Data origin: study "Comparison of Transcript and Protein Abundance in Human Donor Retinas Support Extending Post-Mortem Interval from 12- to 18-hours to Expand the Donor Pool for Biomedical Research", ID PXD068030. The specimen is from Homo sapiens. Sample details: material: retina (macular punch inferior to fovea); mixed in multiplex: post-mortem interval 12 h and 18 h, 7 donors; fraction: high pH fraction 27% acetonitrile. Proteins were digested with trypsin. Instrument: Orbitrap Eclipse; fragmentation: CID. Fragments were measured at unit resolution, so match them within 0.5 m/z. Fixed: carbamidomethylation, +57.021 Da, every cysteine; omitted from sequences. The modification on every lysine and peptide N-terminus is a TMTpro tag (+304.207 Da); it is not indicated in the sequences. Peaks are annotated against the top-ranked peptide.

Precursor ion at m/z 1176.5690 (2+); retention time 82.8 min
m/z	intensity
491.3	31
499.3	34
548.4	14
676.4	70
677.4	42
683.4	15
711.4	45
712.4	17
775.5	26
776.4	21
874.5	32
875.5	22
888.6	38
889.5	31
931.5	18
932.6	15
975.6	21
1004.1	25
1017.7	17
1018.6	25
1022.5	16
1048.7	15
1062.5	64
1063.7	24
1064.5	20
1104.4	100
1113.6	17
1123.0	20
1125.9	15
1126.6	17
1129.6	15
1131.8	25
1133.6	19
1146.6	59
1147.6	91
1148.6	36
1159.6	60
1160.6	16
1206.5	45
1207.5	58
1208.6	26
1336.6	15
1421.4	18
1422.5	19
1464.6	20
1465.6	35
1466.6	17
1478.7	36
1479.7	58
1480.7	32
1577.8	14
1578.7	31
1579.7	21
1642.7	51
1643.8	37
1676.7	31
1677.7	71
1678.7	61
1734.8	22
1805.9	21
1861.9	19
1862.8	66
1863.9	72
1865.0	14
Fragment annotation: 676.4 y6, 775.5 y7 +V, 888.6 y8 +L, 1017.7 y9 +E, 1146.6 y10 +E, 1478.7 y13 +GCD, 1861.9 y16 +GYY, 491.3 b1 +W, 548.4 b2 +G, 711.4 b3 +Y, 874.5 b4 +Y, 931.5 b5 +G, 1206.5 b7 +CD, 1464.6 b9 +EE, 1577.8 b10 +L, 1676.7 b11 +V, 1129.6 y10-NH3, 683.4 a3, 712.4 b3 iso1, 875.5 b4 iso1
Peptide matches: {"WGYYGCDEELVGPLYAR": "confident, 99%"}
PTMs: only the fixed ones
Elemental formula: C102[13C]7H155N23[15N]2O31S
Monoisotopic mass: 2351.1217 Da
Mass error: +0.7 ppm
Bonds covered: 10 of 16
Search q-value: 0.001
Taxon: Homo sapiens
Neutral mass: 2351.123 Da
Order taken from the database: C6-D7, G12-R17